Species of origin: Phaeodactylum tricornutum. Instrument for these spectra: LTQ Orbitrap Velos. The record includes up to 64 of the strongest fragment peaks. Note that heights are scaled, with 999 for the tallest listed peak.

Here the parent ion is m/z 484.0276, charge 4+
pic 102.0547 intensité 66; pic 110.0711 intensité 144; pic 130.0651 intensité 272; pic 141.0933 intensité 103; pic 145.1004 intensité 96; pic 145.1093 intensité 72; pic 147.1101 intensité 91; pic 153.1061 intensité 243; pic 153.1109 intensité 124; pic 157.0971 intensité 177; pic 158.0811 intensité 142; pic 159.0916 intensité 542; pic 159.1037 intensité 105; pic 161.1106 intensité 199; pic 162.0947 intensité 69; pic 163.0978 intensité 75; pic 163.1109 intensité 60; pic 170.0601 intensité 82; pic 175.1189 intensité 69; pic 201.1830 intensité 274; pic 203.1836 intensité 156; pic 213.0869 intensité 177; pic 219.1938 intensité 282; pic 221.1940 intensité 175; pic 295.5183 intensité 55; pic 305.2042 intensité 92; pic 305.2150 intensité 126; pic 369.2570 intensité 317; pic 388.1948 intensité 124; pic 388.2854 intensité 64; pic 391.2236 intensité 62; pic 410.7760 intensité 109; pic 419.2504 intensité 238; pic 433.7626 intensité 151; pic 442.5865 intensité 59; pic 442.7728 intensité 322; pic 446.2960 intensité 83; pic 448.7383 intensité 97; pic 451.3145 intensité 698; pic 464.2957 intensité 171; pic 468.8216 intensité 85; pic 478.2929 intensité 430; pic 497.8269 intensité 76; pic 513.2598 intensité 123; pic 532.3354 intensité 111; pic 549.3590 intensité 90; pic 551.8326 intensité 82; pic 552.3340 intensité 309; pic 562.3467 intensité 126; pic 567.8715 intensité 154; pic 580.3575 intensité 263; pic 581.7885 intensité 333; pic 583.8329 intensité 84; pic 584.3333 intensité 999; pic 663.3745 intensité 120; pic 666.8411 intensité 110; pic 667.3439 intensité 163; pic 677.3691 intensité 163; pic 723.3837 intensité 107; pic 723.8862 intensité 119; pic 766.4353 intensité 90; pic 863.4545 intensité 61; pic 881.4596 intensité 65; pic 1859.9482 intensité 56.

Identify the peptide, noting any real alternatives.
[iTRAQ8plex]-K[iTRAQ8plex]M[Oxidation]APDWEK[iTRAQ8plex] [99%]

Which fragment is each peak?
* 102.05 = imm(E)
* 159.09 = imm(W)
* 305.22 = tag ion
* 369.26 = b1^2
* 433.76 = b2-H2O^2
* 442.77 = b2^2
* 451.31 = y1
* 478.29 = b3^2
* 562.35 = y2-H2O
* 580.36 = y2
* 584.33 = b5^2
* 677.37 = b6^2
* 766.44 = y3
* 863.45 = y4-H2O
* 881.46 = y4